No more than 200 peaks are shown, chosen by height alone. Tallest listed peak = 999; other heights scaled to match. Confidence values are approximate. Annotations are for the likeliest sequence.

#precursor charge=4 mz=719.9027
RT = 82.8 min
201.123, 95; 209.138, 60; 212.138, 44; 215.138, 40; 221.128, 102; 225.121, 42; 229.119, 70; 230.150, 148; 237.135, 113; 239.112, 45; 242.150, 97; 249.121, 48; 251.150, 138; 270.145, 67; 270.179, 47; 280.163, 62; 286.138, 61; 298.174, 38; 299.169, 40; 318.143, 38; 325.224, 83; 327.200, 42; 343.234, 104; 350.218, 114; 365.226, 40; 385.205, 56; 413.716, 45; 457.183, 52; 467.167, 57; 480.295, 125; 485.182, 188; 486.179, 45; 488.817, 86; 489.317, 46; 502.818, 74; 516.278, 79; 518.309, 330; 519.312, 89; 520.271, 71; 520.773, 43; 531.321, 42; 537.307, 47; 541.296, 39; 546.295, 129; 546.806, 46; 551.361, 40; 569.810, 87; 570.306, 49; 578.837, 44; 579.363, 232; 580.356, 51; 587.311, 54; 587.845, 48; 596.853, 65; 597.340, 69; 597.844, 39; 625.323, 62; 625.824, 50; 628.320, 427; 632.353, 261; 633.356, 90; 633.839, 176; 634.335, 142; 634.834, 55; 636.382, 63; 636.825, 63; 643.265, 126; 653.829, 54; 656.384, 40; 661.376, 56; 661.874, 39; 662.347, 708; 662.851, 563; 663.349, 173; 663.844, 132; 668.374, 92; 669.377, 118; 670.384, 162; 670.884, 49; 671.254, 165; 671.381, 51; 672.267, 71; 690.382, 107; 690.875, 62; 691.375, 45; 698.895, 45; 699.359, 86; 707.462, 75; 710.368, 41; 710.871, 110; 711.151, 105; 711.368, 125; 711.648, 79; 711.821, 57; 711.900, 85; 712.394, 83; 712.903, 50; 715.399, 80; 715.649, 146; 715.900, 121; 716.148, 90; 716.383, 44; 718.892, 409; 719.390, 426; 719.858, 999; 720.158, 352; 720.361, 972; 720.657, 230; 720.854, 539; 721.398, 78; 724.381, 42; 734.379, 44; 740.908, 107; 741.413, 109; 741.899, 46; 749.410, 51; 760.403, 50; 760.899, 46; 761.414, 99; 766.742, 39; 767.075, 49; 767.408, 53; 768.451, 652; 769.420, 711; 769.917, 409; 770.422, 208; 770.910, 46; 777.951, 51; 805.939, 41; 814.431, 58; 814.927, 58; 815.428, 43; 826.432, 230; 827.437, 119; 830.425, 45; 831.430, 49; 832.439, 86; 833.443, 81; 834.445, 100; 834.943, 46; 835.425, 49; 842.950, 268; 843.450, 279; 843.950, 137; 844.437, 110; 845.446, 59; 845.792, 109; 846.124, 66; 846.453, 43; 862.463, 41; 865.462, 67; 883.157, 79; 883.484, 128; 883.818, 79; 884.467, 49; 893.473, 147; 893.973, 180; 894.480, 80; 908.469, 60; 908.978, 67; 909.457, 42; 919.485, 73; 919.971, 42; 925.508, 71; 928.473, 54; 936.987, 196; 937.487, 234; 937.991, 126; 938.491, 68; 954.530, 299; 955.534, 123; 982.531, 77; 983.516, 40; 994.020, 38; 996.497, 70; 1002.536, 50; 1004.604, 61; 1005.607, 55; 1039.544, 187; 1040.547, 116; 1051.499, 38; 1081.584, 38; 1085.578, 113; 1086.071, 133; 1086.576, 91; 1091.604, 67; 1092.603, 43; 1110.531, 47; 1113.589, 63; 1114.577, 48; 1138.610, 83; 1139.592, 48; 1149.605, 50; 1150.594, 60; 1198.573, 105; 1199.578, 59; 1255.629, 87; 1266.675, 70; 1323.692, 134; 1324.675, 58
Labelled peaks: y_13++ 769.420; y_11++ 662.347; b_14-H2O++ 768.451; y_11++ isotope 662.851; y_13++ isotope 769.917; y_4 518.309; y_14++ isotope 843.450; y_14++ 842.950; y_5 632.353; y_16++ isotope 937.487; b_5 579.363; y_6 826.432; y_13++ 2nd isotope 770.422; y_16++ 936.987; y_8 1039.544; y_15++ isotope 893.973; y_10++ 633.839; y_11++ 2nd isotope 663.349; b_12++ 670.384; b_2 230.150; y_15++ 893.473; precursor-NH3++++ 715.649; y_10++ isotope 634.335; int LH 251.150; y_14++ 2nd isotope 843.950; y_11 1323.692; y_19++ isotope 1086.071; y_23+++ isotope 883.484; y_16++ 2nd isotope 937.991; b_4 480.295; precursor-NH3++++ isotope 715.900; y_6 isotope 827.437; y_8 isotope 1040.547; int LHV 350.218; int HV 237.135; y_19++ 1085.578; b_3 343.234; int TF-CO 221.128; y_14-NH3++ 834.445; int SI 201.123; y_19++ 2nd isotope 1086.576; y_5 isotope 633.356; precursor-NH3++++ 2nd isotope 716.148; y_4 isotope 519.312; y_9++ 569.810; b_13-H2O++ 711.900; b_3-H2O 325.224; y_9 1138.610; precursor-H2O++++ 715.399; y_15++ 2nd isotope 894.480; y_23+++ 883.157; y_23+++ 2nd isotope 883.818; b_6 707.462; b_9++ 502.818; y_8++ 520.271; y_7 925.508; y_10 1266.675; y_16++ 3rd isotope 938.491; b_11++ 596.853; int PSI-H2O 280.163; y_10-NH3++ 625.323; int HV-CO 209.138; y_7-NH3 908.469; b_12-H2O++ 661.376; y_10++ 2nd isotope 634.834; y_16-NH3++ 928.473; y_11-NH3++ 653.829; y_20+++ 2nd isotope 767.408; b_12++ 2nd isotope 671.381; y_13-H2O++ 760.403; y_10-NH3++ isotope 625.824; y_20++ 1149.605; y_20+++ isotope 767.075; y_15-H2O++ 884.467; b_12++ isotope 670.884; int TF 249.121; b_11-H2O++ 587.845; y_14-NH3++ isotope 834.943; y_13-H2O++ isotope 760.899; y_6++ 413.716; b_2-H2O 212.138; y_8++ isotope 520.773; y_12-NH3++ 710.368; int LGQ 299.169; int TL 215.138; b_12-H2O++ isotope 661.874; y_20+++ 766.742; int PSI 298.174
Best candidate: TKLHVKPSISTFTLGQVNVH(cam)NPFVR
Reliability: favoured

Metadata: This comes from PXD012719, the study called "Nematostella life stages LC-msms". This one is from Nematostella vectensis. The protease used was trypsin. For these measurements the instrument was Q Exactive and fragmentation was done by HCD.